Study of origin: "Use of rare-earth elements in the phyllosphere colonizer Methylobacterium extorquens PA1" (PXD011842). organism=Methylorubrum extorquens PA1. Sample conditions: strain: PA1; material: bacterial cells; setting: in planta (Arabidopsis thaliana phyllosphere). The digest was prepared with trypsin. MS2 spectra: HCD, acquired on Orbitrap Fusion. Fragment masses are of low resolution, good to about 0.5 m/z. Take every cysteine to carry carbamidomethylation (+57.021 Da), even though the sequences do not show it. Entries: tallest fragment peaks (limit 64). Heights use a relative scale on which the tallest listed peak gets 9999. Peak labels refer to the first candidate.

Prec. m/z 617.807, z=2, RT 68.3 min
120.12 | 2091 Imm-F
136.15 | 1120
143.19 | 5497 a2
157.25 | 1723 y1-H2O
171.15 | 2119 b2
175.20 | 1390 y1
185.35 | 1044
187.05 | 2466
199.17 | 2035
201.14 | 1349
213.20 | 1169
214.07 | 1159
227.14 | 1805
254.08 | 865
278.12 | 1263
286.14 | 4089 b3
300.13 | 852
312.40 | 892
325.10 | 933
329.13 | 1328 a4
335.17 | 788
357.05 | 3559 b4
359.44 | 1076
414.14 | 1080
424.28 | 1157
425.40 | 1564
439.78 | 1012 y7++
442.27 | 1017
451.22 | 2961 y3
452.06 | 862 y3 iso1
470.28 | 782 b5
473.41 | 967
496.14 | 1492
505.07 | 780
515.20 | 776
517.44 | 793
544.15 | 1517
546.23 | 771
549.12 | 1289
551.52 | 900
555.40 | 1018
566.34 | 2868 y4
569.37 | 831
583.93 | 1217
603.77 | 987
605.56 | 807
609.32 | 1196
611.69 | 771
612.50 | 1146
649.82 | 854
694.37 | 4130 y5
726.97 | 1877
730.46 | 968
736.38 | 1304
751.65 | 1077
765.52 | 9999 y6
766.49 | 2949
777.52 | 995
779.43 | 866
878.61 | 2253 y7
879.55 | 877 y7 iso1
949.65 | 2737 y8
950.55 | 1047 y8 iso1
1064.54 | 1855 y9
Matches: {"GLDALAQDFER": 0.99}
PTMs: none; Formula: C53H83N15O19; Intensity explained: 51%; Bond coverage: 8 of 10; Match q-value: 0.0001; Residues whose order the peaks leave open: G1-L2, F9-E10